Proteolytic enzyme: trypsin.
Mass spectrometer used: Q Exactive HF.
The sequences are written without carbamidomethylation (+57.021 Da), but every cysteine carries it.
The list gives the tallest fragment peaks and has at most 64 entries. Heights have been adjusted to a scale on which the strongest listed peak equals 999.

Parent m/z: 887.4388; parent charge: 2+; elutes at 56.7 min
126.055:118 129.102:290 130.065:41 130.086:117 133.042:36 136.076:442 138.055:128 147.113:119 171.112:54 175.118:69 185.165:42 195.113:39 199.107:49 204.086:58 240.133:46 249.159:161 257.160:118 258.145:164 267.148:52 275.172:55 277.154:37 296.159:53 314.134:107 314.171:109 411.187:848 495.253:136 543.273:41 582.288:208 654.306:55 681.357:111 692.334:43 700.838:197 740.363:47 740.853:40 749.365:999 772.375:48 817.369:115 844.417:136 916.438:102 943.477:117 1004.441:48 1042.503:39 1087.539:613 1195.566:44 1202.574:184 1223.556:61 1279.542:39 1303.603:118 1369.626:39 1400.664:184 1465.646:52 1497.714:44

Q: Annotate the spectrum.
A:
147.113: y1 +K
275.172: y2 +Q
495.253: y4 +GY
582.288: y5 +S
681.357: y6 +V
844.417: y7 +Y
943.477: y8 +V
1087.539: y10 +GS
1202.574: y11 +N[Deamidated]
1303.603: y12 +T
1400.664: y13 +P
700.838: y13(2+)
1497.714: y14 +P
749.365: y14(2+)
277.154: b2 +LY
129.102: y1-H2O
130.086: y1-NH3
257.160: y2-H2O
258.145: y2-NH3
692.334: y13-NH3(2+)
740.363: y14-H2O(2+)
740.853: y14-NH3(2+)
249.159: a2
171.112: int PT-CO
195.113: int PP
199.107: int PT
296.159: int PPT
314.134: int PTN[Deamidated]
411.187: int PPTN[Deamidated]
136.076: Y immonium

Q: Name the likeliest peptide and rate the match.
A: LYPPTN[Deamidated]GSVYVSGYQK
ID confidence: confident

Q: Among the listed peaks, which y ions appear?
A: y1, y2, y4, y5, y6, y7, y8, y10, y11, y12, y13 and y14.